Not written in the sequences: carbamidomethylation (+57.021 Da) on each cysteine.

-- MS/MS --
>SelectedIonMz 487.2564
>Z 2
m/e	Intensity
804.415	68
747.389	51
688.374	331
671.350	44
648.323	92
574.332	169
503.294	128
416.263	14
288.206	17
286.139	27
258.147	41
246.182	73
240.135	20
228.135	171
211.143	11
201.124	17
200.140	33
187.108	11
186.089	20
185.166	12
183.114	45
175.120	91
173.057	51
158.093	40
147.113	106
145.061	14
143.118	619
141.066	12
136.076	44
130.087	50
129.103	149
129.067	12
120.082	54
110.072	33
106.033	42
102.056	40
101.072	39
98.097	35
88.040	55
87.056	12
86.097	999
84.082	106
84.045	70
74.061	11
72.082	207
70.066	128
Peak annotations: 86.097 (immonium L/I) | 688.374 (y6) | 228.135 (internal LN) | 574.332 (y5) | 503.294 (y4) | 175.120 (y1) | 84.045 (immonium Q-NH3) | 88.040 (a1) | 173.057 (b2) | 671.350 (y6-NH3) | 258.147 (a3) | 158.093 (y1-NH3) | 101.072 (immonium Q) | 200.140 (internal LN-CO) | 286.139 (b3) | 186.089 (internal NA) | 288.206 (y2) | 145.061 (a2) | 416.263 (y3) | 87.056 (immonium N)
Rank 1: DGLNASQIR 0.99
Molecular formula: C39H68N14O15 | Calculated monoisotopic mass: 972.4989 Da | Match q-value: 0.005 | Source protein: Endoplasmin (Hsp90b1, P08113) | Residues: 59-67 | Protein's organism: Mus musculus | Specificity: one end was not made by the enzyme | Order taken from the database: D1-G2

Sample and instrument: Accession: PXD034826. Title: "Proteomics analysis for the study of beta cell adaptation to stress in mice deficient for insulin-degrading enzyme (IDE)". Sample source (organism): Mus musculus. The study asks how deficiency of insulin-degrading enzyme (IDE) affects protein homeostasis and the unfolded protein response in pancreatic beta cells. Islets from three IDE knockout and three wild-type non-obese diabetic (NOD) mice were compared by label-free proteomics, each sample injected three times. Cleavage enzyme: trypsin. MS/MS acquired on timsTOF. These are deconvoluted peaks, so an ion of higher charge, the precursor included, can appear at its 1+ m/z.